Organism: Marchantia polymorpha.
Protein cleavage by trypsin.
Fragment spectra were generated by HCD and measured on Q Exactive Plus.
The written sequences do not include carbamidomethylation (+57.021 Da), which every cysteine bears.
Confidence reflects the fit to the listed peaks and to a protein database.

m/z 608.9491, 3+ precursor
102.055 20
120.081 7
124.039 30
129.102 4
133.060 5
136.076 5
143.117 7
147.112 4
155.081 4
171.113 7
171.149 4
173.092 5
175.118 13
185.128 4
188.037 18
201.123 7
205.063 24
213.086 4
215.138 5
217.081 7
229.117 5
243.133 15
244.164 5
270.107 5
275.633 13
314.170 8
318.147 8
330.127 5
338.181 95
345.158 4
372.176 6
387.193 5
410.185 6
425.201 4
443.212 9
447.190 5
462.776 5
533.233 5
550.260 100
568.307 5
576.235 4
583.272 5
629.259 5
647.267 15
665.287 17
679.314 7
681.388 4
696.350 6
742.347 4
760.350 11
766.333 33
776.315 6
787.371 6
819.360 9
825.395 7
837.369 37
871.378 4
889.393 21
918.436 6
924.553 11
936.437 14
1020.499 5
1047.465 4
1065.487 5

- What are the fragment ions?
  m/z 550.260: y4
m/z 338.181: y2
m/z 837.369: y7
m/z 766.333: y6
m/z 205.063: b2
m/z 889.393: b8
m/z 102.055: imm(E)
m/z 665.287: y5
m/z 243.133: int. LE
m/z 647.267: b6
m/z 936.437: y8
m/z 275.633: y4^2+
m/z 175.118: y1
m/z 760.350: b7
m/z 443.212: int. LEEA
m/z 819.360: y7-H2O
m/z 314.170: int. EAL
m/z 318.147: b3
m/z 143.117: int. VA-CO
m/z 171.113: int. VA
m/z 825.395: b8-CH4SO
m/z 217.081: int. TD
m/z 201.123: int. EV-CO
m/z 372.176: int. LEE
m/z 696.350: b7-CH4SO
m/z 410.185: y7-H2O^2+
m/z 918.436: y8-H2O
m/z 330.127: int. EEA
m/z 136.076: imm(Y)
m/z 1065.487: y9
m/z 173.092: int. AT
m/z 629.259: b6-H2O
m/z 583.272: b6-CH4SO
m/z 229.117: int. EV
m/z 447.190: b4
m/z 533.233: y4-NH3
m/z 215.138: int. LE-CO
m/z 213.086: int. DP
m/z 1047.465: y9-H2O
m/z 576.235: b5
m/z 871.378: b8-H2O
m/z 185.128: int. AL
m/z 742.347: b7-H2O
m/z 155.081: int. AT-H2O

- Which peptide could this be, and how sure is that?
  GM[+15.9949]LEEALEVATDPDYR - high

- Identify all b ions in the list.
  b2, b3, b4, b5, b6, b7 and b8.

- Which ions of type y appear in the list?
  y1, y2, y4, y5, y6, y7, y8 and y9.

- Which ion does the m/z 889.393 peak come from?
  The peak at m/z 889.393 is assigned to b8, which represents the first 8 residues (GMLEEALE), charge 1+.